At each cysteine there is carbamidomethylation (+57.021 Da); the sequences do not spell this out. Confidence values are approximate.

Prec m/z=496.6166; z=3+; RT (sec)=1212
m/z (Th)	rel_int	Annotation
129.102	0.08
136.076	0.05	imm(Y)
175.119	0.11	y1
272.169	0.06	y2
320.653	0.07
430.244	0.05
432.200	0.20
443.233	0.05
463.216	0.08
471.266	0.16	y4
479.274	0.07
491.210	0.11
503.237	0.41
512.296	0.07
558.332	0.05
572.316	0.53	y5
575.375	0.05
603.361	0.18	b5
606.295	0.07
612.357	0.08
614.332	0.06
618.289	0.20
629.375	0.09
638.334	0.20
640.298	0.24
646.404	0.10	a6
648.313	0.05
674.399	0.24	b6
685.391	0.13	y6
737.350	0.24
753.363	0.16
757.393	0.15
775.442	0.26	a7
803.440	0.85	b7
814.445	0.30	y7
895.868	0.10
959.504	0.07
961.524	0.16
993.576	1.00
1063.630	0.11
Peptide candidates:
- RVIYAAELTAQPR, 0.99
Formula: C66H110N20O19
Explained intensity: 41%
Protein: Elongation factor Tu, chloroplastic (CHLRE_12g516200v5, A8JHX9)
Location: 714-726
Organism: Chlamydomonas reinhardtii
Observed mass: 1486.828 Da

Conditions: The analysed material came from Chlamydomonas reinhardtii. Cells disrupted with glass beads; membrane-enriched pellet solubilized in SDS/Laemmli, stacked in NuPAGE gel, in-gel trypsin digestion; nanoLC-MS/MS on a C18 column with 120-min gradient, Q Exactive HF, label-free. The protease here was trypsin. Acquisition was done on Q Exactive HF.